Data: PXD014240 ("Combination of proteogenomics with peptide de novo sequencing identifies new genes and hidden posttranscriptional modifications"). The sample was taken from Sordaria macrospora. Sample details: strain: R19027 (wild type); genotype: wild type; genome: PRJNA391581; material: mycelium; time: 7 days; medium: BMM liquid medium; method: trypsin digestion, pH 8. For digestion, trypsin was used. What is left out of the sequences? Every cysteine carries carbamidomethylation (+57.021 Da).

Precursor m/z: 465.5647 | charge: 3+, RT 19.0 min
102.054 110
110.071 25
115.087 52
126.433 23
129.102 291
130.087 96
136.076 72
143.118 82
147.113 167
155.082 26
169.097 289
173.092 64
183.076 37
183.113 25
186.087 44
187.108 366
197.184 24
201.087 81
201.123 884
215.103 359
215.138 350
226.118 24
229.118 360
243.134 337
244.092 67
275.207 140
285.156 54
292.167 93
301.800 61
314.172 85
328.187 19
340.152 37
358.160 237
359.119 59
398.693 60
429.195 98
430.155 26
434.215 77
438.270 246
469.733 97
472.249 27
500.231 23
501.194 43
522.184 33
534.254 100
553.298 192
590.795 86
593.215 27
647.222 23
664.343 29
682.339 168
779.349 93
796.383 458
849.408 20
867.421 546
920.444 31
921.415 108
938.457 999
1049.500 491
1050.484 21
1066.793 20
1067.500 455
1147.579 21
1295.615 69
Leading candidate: VDLEAANEDYKK 99%
Modifications: none
Theoretical neutral mass: 1393.6725 Da
Precursor error: -0.2 ppm
Matched intensity: 83%
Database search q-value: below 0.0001
From protein: Uncharacterized protein (SMACR_02671, A0A8S9A356)
Protein positions: 34-45
Species: Sordaria macrospora
Specificity: one end was not made by the enzyme
Order not fixed by the main ion series: none
Peaks accounted for: y1+ (147.11), y2+ (275.21), y3+ (438.27), y4+ (553.30), y5+ (682.34), y6+ (796.38), y6++ (398.69), y7+ (867.42), y7++ (434.22), y8+ (938.46), y8++ (469.73), y9+ (1067.50), y9++ (534.25), y10++ (590.80), y11+ (1295.62), b2+ (215.10), b3+ (328.19), y1-H2O+ (129.10), y1-NH3+ (130.09), y7-H2O+ (849.41), y8-H2O+ (920.44), a2+ (187.11), internal-EA-CO (173.09), internal-EA-H2O (183.08), internal-AN (186.09), internal-EA (201.09), internal-DL-CO (201.12), internal-LE-CO (215.14), internal-DL (229.12), internal-LE (243.13), internal-NE (244.09), internal-YK (292.17), internal-LEA (314.17), internal-DLE-H2O (340.15), internal-DLE (358.16), internal-NED (359.12), internal-DLEA (429.20), internal-ANED (430.16), internal-NEDY (522.18), imm(E) (102.05), imm(Y) (136.08)